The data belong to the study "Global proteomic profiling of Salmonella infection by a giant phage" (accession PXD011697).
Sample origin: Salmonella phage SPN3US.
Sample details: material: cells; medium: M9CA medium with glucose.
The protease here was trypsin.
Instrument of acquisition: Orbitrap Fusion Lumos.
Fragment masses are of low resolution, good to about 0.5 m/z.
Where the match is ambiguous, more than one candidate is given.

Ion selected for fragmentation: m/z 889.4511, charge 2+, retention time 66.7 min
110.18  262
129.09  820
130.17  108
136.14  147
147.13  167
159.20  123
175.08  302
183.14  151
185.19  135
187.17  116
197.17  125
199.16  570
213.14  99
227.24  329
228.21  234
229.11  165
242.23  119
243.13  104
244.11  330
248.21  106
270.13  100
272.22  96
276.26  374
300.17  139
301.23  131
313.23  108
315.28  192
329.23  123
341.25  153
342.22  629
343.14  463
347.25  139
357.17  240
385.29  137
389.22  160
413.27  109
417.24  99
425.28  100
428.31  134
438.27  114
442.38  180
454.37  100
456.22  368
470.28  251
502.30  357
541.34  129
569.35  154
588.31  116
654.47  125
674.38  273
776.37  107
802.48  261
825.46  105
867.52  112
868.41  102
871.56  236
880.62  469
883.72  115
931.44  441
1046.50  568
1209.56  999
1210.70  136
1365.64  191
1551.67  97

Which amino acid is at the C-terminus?
R (arginine).

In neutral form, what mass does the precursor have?
1776.888 Da, which is the difference m/z − 1.00728 multiplied by 2.

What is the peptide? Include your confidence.
ILDAGVYDEQGDLITR (confident, 99%)

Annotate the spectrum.
175.08 is y1+; 276.26 is y2+; 389.22 is y3+; 502.30 is y4+; 674.38 is y6+; 802.48 is y7+; 931.44 is y8+; 1046.50 is y9+; 1209.56 is y10+; 1365.64 is y12+; 1551.67 is y14+; 776.37 is y14++; 227.24 is b2+; 342.22 is b3+; 413.27 is b4+; 470.28 is b5+; 569.35 is b6+; 199.16 is a2+; 385.29 is a4+; 541.34 is a6+; 880.62 is prec-H2O++; 136.14 is Y immonium; 1210.70 is y10+ isotope

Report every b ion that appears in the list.
b2, b3, b4, b5 and b6.

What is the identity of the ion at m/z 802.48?
The annotation at m/z 802.48 is y7+, which stands for the last 7 residues (QGDLITR), charge 1+.

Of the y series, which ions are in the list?
y1, y2, y3, y4, y6, y7, y8, y9, y10, y12 and y14.